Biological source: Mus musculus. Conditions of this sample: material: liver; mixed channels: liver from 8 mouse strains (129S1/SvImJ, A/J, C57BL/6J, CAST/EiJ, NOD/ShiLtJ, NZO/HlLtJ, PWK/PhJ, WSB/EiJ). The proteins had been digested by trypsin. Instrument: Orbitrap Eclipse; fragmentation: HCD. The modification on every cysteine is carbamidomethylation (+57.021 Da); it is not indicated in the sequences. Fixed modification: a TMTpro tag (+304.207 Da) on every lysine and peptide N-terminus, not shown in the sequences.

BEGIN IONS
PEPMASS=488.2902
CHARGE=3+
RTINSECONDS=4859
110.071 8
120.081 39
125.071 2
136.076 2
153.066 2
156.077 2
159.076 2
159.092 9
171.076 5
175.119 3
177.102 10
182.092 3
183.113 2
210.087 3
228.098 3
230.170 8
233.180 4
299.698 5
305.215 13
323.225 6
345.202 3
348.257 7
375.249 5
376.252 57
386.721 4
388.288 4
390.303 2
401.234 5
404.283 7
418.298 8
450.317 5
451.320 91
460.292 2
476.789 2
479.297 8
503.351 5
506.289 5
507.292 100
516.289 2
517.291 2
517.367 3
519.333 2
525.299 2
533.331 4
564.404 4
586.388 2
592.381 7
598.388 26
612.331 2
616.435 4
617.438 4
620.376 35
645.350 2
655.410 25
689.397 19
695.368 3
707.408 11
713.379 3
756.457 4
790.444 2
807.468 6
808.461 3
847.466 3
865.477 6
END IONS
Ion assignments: Imm-F (120.081); int(TG) (159.076); y2²⁺ (299.698); whole tag (305.215); a1 (348.257); b1 (376.252); y1 (451.320); a2 (479.297); b2 (507.292); a3 (592.381); y2 (598.388); b3 (620.376); y3 (655.410); b4-H2O (689.397); b4 (707.408); y4 (756.457); b5-H2O (790.444); b5 (808.461); b6-H2O (847.466); b6 (865.477)
Shortlist:
#1 AMLSTGFK (99%)
Mods: only the fixed ones | Elemental formula: C54[13C]14H113N11[15N]4O17S | Theoretical neutral mass: 1461.8511 Da | Intensity explained: 72% | Cleavages seen: 7 of 7 | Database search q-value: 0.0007